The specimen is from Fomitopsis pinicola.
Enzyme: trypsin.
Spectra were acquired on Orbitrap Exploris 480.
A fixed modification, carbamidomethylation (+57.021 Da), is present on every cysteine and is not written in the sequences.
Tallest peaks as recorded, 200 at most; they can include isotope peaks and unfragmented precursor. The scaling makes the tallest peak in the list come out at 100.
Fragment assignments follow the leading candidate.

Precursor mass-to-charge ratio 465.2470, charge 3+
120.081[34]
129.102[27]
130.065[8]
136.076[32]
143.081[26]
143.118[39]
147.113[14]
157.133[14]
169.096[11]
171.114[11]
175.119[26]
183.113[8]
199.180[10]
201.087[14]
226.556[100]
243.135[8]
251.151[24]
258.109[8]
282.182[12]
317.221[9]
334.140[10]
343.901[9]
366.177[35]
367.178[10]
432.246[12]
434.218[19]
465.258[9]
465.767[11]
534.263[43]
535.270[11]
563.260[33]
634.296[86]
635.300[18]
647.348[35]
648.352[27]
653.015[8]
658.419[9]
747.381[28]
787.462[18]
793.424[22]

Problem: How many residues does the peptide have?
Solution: Residues: 12.

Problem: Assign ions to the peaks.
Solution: 634.30 = y5; 534.26 = b5; 647.35 = b6; 366.18 = b3; 563.26 = y4; 747.38 = y6; 648.35 = b6+i; 175.12 = y1; 251.15 = b2; 434.22 = y3; 635.30 = y5+i; 201.09 = int(AE); 282.18 = int(PAL); 169.10 = int(PA); 535.27 = b5+i; 367.18 = b3+i; 258.11 = int(EQ)

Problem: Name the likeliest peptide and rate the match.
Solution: IHDPALLAEQMR
Confidence in the match: secure, 99%